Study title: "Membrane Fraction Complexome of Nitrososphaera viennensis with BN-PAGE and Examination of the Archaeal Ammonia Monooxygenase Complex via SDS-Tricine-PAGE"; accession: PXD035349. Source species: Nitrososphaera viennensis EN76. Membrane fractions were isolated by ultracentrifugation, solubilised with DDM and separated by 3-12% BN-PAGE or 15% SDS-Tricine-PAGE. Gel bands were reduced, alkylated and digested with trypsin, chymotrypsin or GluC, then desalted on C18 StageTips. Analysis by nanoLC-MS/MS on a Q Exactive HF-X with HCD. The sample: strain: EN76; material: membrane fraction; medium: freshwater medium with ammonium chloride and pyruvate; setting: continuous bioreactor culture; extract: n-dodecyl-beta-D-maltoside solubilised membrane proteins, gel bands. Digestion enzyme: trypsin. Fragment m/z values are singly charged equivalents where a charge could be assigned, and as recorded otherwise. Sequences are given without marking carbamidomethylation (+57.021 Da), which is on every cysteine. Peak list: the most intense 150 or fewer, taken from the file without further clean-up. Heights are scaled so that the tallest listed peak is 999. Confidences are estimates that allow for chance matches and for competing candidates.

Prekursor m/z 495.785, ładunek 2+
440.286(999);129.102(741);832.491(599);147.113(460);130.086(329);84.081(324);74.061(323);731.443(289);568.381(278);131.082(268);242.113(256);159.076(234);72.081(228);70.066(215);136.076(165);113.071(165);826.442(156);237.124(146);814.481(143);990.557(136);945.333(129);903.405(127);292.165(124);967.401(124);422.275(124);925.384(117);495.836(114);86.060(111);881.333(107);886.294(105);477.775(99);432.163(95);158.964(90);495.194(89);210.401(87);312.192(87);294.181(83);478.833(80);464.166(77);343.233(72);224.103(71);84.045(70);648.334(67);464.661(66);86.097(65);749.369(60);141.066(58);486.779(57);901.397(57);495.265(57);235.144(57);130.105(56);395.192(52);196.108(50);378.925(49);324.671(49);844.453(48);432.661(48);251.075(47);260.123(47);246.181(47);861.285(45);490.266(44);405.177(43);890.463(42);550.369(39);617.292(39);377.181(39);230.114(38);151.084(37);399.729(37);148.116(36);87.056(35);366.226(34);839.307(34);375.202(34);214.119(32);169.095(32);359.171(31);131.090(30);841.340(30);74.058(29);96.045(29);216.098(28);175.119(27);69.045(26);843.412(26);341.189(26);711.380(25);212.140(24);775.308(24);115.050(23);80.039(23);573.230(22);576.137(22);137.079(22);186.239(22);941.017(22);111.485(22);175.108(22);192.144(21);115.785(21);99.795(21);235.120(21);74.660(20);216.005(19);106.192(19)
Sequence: GTTYKPPVK (prob. 99%)
Modified residues: none
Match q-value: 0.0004
From protein: Putative rhomboid family protein (NVIE_029200, A0A060HNY9)
Taxon: Nitrososphaera viennensis
Stretches of unproven order: G1-T2
Identified fragments: 147.113 -> y1; 246.181 -> y2; 343.233 -> y3; 440.286 -> y4; 568.381 -> y5; 731.443 -> y6; 366.226 -> y6++; 832.491 -> y7; 159.076 -> b2; 260.123 -> b3; 648.334 -> b6; 324.671 -> b6++; 844.453 -> b8; 129.102 -> y1-H2O; 130.086 -> y1-NH3; 422.275 -> y4-H2O; 814.481 -> y7-H2O; 141.066 -> b2-H2O; 242.113 -> b3-H2O; 405.177 -> b4-H2O; 826.442 -> b8-H2O; 131.082 -> a2; 486.779 -> precursor-H2O++; 990.557 -> precursor; 292.165 -> int YK; 294.181 -> int PPV; 490.266 -> int TYKP; 70.066 -> immonium P; 72.081 -> immonium V; 74.061 -> immonium T; 84.081 -> immonium K-NH3; 136.076 -> immonium Y; 130.105 -> y1-H2O M+1; 131.090 -> y1-NH3 M+1; 137.079 -> immonium Y M+1; 148.116 -> y1 M+1